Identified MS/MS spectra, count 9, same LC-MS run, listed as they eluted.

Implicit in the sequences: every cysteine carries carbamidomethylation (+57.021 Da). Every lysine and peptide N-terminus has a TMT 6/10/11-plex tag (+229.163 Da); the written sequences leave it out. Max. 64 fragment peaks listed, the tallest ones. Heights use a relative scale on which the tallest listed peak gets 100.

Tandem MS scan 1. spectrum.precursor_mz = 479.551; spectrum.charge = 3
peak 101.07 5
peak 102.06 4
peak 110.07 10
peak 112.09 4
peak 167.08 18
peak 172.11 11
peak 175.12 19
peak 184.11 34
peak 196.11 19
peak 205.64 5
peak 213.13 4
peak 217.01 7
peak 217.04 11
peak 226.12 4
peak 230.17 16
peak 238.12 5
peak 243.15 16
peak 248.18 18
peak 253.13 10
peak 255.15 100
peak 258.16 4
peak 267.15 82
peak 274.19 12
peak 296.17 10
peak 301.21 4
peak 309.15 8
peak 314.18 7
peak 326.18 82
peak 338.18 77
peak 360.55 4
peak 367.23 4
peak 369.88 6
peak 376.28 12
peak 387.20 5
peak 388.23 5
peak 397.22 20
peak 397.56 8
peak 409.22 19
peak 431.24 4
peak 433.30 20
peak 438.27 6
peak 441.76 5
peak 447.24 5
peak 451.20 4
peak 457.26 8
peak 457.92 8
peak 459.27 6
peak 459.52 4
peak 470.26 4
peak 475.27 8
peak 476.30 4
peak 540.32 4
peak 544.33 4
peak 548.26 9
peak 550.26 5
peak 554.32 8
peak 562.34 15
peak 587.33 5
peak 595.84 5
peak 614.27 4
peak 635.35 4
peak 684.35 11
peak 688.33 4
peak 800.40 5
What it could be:
1. SGTM[+15.9949]NSYEM[+15.9949]R, 0.90
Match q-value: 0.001
Interpreted peaks: y1 175.12; intact tag 230.17; b3 475.27; b3-H2O 457.26; y4-CH4SO 550.26; y3-CH4SO 387.20; Imm-R-NH3 112.09; y2-CH4SO 258.16; y3 451.20; y4 614.27; Imm-E 102.06

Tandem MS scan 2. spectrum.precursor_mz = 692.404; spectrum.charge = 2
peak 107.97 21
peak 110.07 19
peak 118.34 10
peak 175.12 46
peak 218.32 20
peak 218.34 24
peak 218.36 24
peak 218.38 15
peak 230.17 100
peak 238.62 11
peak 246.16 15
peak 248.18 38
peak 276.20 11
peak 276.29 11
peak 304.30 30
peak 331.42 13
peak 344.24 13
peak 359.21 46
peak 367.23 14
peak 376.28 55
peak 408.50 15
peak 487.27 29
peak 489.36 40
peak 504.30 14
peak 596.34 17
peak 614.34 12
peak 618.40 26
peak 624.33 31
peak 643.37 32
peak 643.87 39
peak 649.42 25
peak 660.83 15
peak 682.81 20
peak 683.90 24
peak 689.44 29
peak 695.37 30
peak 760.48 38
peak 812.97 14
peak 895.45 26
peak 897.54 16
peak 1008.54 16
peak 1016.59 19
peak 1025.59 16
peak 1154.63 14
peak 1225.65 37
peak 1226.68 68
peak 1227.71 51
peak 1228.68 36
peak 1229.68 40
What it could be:
1. EQHAAELK, 0.99
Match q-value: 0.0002
Interpreted peaks: intact tag 230.17; y1 376.28; b1 359.21; y2 489.36; y5 760.48; b3 624.33; b4 695.37; y4 689.44; b2 487.27; y3 618.40; b6 895.45; precursor-NH3++ 683.90; Imm-H 110.07; a3 596.34; b7 1008.54; y6 897.54; y7 1025.59; y7-H2O++ 504.30

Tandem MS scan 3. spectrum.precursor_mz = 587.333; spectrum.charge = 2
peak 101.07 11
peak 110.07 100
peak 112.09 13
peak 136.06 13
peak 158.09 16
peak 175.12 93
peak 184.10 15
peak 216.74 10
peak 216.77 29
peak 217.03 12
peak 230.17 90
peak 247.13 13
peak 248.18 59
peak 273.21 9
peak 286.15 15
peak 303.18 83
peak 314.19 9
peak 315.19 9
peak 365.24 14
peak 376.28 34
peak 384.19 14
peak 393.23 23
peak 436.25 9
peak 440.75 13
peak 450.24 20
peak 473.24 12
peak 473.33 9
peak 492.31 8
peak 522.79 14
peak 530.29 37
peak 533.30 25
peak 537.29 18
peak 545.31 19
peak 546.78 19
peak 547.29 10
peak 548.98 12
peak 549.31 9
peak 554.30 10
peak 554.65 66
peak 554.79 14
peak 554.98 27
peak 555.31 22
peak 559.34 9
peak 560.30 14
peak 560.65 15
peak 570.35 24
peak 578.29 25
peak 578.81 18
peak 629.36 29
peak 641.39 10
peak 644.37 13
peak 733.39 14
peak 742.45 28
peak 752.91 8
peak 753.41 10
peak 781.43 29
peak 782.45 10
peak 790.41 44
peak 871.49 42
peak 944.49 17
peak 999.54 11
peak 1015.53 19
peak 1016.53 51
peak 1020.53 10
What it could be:
1. YHVLEQR, 0.99
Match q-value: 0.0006
Interpreted peaks: Imm-H 110.07; y1 175.12; intact tag 230.17; y2 303.18; b5 871.49; b2 530.29; y6 781.43; b3 629.36; b4 742.45; b1 393.23; y4 545.31; y1-NH3 158.09; y2-NH3 286.15; a1 365.24; Imm-R-NH3 112.09; y5 644.37; Imm-Q 101.07; b6 999.54; b5++ 436.25

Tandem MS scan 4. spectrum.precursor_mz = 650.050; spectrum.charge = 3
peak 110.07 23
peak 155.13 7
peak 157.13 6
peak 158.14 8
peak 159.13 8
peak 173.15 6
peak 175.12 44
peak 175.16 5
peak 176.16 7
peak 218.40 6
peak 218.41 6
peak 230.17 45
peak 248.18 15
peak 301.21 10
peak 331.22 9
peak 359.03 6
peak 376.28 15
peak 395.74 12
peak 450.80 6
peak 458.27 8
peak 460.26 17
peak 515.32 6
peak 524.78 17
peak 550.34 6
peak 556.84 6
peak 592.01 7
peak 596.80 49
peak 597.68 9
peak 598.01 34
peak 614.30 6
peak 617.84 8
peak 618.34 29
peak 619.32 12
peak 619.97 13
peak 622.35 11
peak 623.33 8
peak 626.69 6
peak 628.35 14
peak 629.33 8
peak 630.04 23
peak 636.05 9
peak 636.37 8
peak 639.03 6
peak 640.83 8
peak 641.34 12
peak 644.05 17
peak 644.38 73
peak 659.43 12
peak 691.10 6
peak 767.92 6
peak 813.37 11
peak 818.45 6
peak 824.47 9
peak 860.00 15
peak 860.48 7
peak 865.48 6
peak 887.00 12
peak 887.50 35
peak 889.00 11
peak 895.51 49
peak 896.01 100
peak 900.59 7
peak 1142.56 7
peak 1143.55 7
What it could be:
1. ALKEEEEKER, 0.99
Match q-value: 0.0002
Interpreted peaks: b7++ 644.38; intact tag 230.17; y1 175.12; b9++ 887.50; precursor-H2O+++ 644.05; y5++ 460.26; y6++ 524.78; y4++ 395.74; b1 301.21; y3++ 331.22; y9++ 824.47; b4 900.59; b5++ 515.32; y8++ 767.92; b4++ 450.80

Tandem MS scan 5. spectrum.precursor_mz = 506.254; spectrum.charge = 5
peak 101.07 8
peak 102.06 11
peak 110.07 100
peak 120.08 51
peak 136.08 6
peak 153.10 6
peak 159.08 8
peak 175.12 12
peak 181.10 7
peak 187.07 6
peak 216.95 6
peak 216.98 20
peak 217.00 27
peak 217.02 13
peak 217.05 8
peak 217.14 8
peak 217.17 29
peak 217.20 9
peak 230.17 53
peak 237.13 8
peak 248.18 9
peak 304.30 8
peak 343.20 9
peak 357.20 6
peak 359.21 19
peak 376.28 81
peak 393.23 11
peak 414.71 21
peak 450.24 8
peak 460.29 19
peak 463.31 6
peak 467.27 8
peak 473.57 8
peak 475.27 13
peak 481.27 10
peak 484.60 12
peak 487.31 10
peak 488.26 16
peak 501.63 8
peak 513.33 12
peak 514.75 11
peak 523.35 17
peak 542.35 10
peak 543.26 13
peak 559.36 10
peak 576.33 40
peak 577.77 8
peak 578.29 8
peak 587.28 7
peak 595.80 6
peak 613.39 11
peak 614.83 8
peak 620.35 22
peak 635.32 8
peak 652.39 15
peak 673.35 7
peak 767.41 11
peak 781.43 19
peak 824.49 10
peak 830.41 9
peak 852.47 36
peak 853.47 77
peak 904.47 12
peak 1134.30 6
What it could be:
1. FAAGHDAEGSQSHVHFDEK, 0.99
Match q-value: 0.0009
Interpreted peaks: Imm-H 110.07; y1 376.28; intact tag 230.17; Imm-F 120.08; b4 576.33; y3 620.35; b6++ 414.71; b9++ 543.26; y5 904.47; Imm-E 102.06; y4 767.41; b8++ 514.75; y2-H2O 487.31; b10-H2O++ 577.77; Imm-Q 101.07; b7++ 450.24; b5++ 357.20

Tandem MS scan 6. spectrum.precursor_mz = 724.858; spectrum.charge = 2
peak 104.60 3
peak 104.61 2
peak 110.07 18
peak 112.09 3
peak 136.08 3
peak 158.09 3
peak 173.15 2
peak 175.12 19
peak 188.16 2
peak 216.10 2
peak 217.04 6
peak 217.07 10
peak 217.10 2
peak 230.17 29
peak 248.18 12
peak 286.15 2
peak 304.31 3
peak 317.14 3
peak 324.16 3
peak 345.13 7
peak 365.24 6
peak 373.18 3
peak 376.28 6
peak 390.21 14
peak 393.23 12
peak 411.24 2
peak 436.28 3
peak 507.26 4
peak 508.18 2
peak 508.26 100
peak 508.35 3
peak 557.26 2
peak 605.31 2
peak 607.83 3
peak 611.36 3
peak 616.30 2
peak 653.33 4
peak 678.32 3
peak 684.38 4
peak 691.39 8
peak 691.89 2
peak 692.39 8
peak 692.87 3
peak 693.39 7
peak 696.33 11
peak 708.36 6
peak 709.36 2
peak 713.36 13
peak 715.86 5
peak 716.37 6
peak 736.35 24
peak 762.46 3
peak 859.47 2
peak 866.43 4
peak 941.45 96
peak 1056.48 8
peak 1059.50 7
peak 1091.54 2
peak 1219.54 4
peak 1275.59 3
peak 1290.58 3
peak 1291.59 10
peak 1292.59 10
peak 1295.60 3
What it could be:
1. YDPMPPESQR, 0.99
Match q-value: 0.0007
Interpreted peaks: b2 508.26; y8 941.45; intact tag 230.17; b4 736.35; y1 175.12; y3 390.21; y6 713.36; b1 393.23; y6-NH3 696.33; y9 1056.48; b7 1059.50; a4 708.36; a1 365.24; Imm-R-NH3 112.09; Imm-Y 136.08; y3-NH3 373.18; y1-NH3 158.09; internal-PPE 324.16; b3 605.31; y2-NH3 286.15; internal-SQ 216.10

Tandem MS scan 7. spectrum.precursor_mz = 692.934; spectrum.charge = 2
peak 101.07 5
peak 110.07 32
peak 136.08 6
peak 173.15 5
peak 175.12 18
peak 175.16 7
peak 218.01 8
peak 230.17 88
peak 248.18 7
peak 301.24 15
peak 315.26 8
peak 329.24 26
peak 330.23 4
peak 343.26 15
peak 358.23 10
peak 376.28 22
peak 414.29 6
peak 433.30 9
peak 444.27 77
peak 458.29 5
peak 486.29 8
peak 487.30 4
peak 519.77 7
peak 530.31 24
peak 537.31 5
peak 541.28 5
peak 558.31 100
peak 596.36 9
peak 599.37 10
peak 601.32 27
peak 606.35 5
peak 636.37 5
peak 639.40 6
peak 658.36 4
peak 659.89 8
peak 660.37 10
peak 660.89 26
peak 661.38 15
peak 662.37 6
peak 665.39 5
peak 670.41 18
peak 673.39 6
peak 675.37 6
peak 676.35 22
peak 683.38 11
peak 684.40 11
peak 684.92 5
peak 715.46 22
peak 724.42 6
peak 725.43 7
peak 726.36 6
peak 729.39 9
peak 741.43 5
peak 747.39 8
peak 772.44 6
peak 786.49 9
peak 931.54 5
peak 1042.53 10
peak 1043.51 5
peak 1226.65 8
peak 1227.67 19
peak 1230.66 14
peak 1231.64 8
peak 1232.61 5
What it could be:
1. QQLAPLEK, 0.90
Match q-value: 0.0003
Interpreted peaks: intact tag 230.17; y4 715.46; y1 376.28; b4 670.41; b1 358.23; b3 599.37; y5 786.49; b2 486.29; Imm-Q 101.07; a2 458.29; a1 330.23; y2-H2O 487.30

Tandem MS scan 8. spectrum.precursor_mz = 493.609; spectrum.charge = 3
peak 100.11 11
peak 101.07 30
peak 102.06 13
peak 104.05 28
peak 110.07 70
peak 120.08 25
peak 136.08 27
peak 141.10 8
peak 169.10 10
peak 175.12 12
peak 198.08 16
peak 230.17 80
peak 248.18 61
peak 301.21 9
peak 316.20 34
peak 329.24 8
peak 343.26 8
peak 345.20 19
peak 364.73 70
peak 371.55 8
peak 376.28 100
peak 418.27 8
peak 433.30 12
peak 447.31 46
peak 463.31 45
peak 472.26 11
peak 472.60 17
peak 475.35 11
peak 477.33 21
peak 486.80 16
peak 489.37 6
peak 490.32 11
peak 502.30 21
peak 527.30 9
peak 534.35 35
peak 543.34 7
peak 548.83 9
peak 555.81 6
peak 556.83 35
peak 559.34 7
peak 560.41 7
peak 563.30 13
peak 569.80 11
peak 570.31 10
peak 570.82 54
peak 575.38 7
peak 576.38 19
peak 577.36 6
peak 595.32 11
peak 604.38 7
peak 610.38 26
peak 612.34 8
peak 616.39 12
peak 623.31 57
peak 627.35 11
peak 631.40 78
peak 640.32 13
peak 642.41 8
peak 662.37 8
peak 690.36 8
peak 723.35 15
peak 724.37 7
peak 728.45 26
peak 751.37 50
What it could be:
1. DFMQPPASK, 0.99
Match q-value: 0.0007
Interpreted peaks: y1 376.28; intact tag 230.17; y4 631.40; y5++ 364.73; b3 623.31; b4 751.37; y2 463.31; y3 534.35; y4++ 316.20; Imm-Q 101.07; Imm-M 104.05; y5 728.45; Imm-F 120.08; b1 345.20; a3 595.32

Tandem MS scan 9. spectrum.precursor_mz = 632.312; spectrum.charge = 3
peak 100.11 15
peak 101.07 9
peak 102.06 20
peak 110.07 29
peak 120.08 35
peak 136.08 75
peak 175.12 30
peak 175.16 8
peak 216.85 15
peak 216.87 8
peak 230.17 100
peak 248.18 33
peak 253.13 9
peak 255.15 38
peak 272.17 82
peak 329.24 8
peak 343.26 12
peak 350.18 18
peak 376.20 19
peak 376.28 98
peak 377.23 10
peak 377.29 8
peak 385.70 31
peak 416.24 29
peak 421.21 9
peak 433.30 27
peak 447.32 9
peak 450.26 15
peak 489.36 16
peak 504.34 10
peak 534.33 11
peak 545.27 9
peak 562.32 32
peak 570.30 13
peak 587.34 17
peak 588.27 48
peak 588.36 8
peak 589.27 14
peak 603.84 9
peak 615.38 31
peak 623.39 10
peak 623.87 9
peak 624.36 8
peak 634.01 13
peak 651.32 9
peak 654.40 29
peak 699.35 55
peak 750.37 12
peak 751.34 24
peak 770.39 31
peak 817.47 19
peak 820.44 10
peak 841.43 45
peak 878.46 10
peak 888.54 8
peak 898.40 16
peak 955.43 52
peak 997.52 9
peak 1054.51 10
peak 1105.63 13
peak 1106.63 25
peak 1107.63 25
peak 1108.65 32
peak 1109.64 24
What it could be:
1. ADPGEAAVGFYPDNSR, 0.99
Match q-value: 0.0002
Interpreted peaks: intact tag 230.17; Imm-Y 136.08; b5 699.35; y8 955.43; y5 588.27; b7 841.43; Imm-F 120.08; b6 770.39; y1 175.12; b2 416.24; y6 751.34; Imm-E 102.06; y3 376.20; y7 898.40; b4 570.30; b9 997.52

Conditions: The sample under study is from Rattus norvegicus. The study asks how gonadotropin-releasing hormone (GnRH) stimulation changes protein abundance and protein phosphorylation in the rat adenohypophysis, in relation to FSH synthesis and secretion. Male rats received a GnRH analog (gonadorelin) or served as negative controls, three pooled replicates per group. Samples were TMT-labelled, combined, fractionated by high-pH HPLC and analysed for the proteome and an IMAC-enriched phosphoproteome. Conditions of this sample: material: adenohypophysis; multiplexed conditions: negative control and GnRH (gonadorelin) treated. Proteolysis was carried out with trypsin. Instrument used: Q Exactive HF. Fragmentation used: HCD.